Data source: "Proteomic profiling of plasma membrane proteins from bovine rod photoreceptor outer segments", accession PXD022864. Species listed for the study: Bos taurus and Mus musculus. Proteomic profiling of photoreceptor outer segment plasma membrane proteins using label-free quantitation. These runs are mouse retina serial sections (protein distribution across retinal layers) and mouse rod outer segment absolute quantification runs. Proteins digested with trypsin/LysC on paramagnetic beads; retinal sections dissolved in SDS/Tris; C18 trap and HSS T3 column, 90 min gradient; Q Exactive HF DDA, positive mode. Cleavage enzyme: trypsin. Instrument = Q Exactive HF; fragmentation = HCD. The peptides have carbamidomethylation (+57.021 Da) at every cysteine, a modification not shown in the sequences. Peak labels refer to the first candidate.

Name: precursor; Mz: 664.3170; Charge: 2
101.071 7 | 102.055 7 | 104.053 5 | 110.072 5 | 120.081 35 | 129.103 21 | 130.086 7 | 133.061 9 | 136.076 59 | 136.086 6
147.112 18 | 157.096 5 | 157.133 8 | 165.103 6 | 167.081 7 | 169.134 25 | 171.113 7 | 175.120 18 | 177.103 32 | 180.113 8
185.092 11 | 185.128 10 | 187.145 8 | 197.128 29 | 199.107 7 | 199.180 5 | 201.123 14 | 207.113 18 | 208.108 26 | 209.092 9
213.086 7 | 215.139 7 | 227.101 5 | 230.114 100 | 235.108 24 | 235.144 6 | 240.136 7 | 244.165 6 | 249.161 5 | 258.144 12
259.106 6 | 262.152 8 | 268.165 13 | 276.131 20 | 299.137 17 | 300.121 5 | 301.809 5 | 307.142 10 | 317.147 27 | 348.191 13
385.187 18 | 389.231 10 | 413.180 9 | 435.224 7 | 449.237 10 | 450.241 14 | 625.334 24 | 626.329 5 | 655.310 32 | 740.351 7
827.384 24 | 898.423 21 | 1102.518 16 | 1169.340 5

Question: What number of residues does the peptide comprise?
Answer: 12 residues long.

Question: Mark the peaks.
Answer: 101.071 a1, 120.081 imm F, 136.076 imm Y, 175.120 y1, 208.108 b2-18, 209.092 b2-17, 262.152 y2, 413.180 b4-17, 625.334 y5, 655.310 precursor-18(2+), 740.351 y6, 827.384 y7, 898.423 y8, 1102.518 y10

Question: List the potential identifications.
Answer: QPGFASDYSISR
Confidence: secure, 99%

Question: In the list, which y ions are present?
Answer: y1, y2, y5, y6, y7, y8 and y10.

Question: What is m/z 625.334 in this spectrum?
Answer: Ion: y5. m/z: 625.334. Corresponds to the last 5 residues (YSISR), charge 1+.

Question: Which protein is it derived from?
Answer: Tudor domain-containing protein 7 (Tdrd7, Q8K1H1, Mus musculus), residues 125 to 136.